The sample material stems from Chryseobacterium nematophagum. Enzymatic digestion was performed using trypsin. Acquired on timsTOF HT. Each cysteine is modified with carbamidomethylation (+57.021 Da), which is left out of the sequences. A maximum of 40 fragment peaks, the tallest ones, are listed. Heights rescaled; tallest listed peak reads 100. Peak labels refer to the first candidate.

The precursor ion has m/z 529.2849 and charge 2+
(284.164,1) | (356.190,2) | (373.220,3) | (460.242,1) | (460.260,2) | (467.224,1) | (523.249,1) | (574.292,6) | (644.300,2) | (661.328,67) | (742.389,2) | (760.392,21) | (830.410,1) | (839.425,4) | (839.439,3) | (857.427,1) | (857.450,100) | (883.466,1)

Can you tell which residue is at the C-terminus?
Arginine, i.e. R.

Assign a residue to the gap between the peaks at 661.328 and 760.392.
A difference of 99.064 is observed; it matches valine (V), residue mass 99.068.

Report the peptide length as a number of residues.
It has 10 residues.

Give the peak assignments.
857.450  y8
661.328  y6
760.392  y7
574.292  y5
839.439  y8-H2O
373.220  y3
356.190  y3-NH3
644.300  y6-NH3
460.260  y4
742.389  y7-H2O
883.466  b9

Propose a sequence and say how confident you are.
{"SLPVSNSPTR": "99%"}

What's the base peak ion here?
m/z 857.450 is identified as y8, representing the last 8 residues (PVSNSPTR), charge 1+.

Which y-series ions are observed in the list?
y3, y4, y5, y6, y7 and y8.